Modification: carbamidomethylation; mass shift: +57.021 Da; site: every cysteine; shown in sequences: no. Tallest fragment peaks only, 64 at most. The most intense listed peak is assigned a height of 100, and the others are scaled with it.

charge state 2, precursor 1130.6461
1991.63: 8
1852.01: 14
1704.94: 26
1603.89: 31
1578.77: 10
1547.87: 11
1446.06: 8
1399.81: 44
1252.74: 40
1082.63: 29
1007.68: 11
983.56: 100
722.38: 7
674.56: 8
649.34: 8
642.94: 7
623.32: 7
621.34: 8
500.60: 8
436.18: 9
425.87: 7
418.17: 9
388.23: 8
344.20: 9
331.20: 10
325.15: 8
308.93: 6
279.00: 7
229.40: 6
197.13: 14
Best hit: IVPVFTGFFGLVPTGLLNGVGR, 0.90
Formula: C109H170N26O26; Calculated monoisotopic mass: 2259.2780 Da; Matched intensity: 68%; Bond coverage: 8 of 21; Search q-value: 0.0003; Order not shown by the fragments: I1-V4, G7-F8, G10-L11, P13-N18, G19-R22
Annotation: 197.13 (internal VP), 344.20 (internal PVF), 388.23 (y4), 649.34 (internal PVFTGF), 983.56 (y10), 1082.63 (y11), 1252.74 (y13), 1399.81 (y14), 1603.89 (y16), 1704.94 (y17), 1852.01 (y18)

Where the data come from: The biological material was derived from Saccharomyces cerevisiae. Sample details: material: affinity pull-down eluate. Peptides were generated by digestion with trypsin. The data come from Orbitrap Fusion Lumos. Fragments with a clear isotope pattern were recalculated as singly charged ions.